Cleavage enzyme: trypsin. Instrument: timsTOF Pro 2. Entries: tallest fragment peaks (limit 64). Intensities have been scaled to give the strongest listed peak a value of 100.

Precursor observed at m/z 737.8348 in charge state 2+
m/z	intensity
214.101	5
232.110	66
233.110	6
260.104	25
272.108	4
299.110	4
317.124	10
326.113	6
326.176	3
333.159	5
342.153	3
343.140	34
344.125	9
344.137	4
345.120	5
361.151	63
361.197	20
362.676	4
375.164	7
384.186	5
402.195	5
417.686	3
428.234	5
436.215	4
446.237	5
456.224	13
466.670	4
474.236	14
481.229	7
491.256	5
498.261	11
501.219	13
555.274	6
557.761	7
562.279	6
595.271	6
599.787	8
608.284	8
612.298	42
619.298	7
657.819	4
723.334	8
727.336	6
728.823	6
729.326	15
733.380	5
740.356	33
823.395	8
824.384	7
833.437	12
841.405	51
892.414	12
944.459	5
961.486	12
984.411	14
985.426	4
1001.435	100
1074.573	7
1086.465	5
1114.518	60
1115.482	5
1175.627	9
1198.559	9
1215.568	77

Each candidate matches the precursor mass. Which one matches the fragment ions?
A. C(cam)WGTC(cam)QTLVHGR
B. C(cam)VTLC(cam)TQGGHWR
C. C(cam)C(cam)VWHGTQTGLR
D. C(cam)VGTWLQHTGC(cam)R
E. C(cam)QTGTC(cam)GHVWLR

Choice B (C(cam)VTLC(cam)TQGGHWR).

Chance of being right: 0.99
Peak assignments: {"a2": 232.11, "b2": 260.10, "a3": 333.16, "b3-H2O": 343.14, "b3": 361.15, "y2": 361.20, "b4-H2O": 456.22, "b4": 474.24, "y3-NH3": 481.23, "y3": 498.26, "y8++": 501.22, "y4": 555.27, "y9++": 557.76, "y5-NH3": 595.27, "y10++": 608.28, "y5": 612.30, "y11++": 657.82, "y6-NH3": 723.33, "p-H2O++": 728.82, "p-NH3++": 729.33, "y6": 740.36, "y7-H2O": 823.40, "y7-NH3": 824.38, "y7": 841.41, "y8-NH3": 984.41, "y8": 1001.44, "y9": 1114.52, "y10": 1215.57}